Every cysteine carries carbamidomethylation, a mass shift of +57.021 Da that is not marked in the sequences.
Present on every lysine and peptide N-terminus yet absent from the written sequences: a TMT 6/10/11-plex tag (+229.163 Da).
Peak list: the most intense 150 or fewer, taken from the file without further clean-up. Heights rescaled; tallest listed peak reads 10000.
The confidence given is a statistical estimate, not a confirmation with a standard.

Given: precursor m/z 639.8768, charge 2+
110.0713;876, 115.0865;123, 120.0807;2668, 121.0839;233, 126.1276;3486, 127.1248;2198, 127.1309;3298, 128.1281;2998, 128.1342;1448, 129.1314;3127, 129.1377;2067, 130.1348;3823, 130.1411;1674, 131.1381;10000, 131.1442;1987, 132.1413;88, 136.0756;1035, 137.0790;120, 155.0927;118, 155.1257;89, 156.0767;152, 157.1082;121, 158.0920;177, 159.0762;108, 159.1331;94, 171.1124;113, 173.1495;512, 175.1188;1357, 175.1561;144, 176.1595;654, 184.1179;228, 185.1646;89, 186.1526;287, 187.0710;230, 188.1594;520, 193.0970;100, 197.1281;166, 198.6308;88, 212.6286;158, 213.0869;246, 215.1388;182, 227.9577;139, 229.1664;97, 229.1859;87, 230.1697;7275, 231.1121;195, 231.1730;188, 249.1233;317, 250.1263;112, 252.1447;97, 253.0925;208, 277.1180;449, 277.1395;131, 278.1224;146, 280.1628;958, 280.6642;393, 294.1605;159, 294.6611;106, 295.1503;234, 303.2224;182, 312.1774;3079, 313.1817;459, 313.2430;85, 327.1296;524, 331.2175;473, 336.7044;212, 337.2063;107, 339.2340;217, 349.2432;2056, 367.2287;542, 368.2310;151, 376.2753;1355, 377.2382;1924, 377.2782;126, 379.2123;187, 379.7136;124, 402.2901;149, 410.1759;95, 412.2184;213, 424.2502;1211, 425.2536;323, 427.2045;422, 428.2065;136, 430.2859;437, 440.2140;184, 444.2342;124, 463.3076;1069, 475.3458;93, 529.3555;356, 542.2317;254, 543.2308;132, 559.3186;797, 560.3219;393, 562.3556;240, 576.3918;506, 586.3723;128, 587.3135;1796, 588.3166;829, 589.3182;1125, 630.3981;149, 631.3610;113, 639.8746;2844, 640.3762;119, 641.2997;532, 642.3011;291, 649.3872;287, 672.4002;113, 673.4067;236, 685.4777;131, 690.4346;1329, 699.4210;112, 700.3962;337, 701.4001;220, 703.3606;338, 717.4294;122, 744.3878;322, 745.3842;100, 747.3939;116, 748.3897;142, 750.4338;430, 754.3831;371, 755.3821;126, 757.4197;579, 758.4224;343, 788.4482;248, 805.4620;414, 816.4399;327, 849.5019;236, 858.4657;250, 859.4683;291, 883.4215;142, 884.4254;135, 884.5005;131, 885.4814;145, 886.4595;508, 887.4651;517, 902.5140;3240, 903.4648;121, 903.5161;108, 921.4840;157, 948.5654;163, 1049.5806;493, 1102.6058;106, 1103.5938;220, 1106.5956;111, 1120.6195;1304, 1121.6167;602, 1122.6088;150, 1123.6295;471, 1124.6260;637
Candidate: FPDNLSK
Chance of being right: 99%
Mods: only the fixed ones
Theoretical neutral mass: 1277.7385 Da
Precursor mass error: +0.4 ppm
Share of listed intensity explained: 63%
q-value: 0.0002
Source protein: Cytosol aminopeptidase (S-Lap7, Q500X4)
Species: Drosophila melanogaster
Neutral mass: 1277.739 Da
Marked peaks: imm(F) (120.0807); imm(F) M+1 (121.0839); tag reporter (126.1276); tag reporter (127.1248); tag reporter (127.1309); tag reporter (128.1281); tag reporter (128.1342); tag reporter (129.1314); tag reporter (129.1377); tag reporter (130.1348); tag reporter (130.1411); tag reporter (131.1381); tag reporter (131.1442); tag reporter M+1 (132.1413); tag ion (230.1697); tag ion M+1 (231.1730); PDN internal (327.1296); a1 (349.2432); y1 (376.2753); b1 (377.2382); y1 M+1 (377.2782); PDNL internal (440.2140); y2 (463.3076); y3 (576.3918); b3 (589.3182); precursor-NH3^2+ (631.3610); precursor^2+ (639.8746); precursor^2+ M+1 (640.3762); y4-NH3 (673.4067); y4 (690.4346); b4 (703.3606); a5 (788.4482); y5 (805.4620); b5 (816.4399); y6-H2O (884.5005); y6 (902.5140); y6 M+1 (903.5161)

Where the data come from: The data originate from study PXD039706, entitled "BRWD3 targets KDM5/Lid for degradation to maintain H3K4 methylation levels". The sample is from Drosophila melanogaster. Sample details: material: embryos; time: 18-24 h after egg laying; extract: anti-HA immunoprecipitation; mixed conditions: BRWD3-HA IP and Oregon-R control IP, 3 replicates each. Digestion enzyme: trypsin. Instrument = Orbitrap Fusion; fragmentation = HCD.